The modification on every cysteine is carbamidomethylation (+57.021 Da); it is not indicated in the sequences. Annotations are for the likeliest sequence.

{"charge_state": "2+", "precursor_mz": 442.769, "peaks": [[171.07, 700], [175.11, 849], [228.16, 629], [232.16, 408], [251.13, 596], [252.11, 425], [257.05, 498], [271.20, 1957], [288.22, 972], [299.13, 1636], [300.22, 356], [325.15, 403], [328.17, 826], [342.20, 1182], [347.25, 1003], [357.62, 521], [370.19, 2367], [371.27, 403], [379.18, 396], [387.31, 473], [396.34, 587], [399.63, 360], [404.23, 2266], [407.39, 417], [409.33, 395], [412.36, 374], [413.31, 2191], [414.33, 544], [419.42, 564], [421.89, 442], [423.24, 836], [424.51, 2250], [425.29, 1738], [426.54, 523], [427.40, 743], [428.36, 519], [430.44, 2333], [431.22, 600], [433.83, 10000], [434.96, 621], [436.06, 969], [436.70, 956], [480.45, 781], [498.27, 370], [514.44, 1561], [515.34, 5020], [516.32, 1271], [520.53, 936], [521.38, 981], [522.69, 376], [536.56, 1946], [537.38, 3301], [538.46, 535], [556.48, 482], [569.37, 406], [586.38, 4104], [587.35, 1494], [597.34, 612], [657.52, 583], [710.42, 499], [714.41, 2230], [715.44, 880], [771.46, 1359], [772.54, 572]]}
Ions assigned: precursor-H2O++ = 433.83, y5 = 515.34, y6 = 586.38, b5 = 370.19, y8 = 714.41, a4 or y2-NH3 = 271.20, b4 = 299.13, y6 M+1 = 587.35, y9 = 771.46, y5 M+1 = 516.32, a5 = 342.20, y2 = 288.22, y8 M+1 = 715.44, y1 = 175.11, b6-H2O = 423.24, b2 = 171.07, b3 = 228.16, b8 = 597.34, y9 M+1 = 772.54, b9 = 710.42, y3 = 387.31, b5 M+1 = 371.27
Best hit: LGGAAAGVLR
Conf.: confident, 99%
Other possibilities: none in contention
PTMs: none; Formula: C38H69N13O11; Monoisotopic mass: 883.5240 Da; Explained intensity: 52%; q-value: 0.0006; Observed mass: 883.523 Da; Order taken from the database: A6-G7

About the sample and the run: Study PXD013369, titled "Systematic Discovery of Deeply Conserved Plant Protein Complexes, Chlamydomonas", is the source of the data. The specimen is from Chlamydomonas reinhardtii. Recorded for this sample: run type: fraction series; strain: UTEX 2337 (cell wall-less); material: whole cells; extract: nuclear extract (CelLytic PN kit); method: size exclusion fractionation (BioSep-SEC-s4000), Orbitrap Fusion; fraction: 27. Digest: trypsin. Low-resolution MS/MS; allow 0.5 m/z on fragment masses.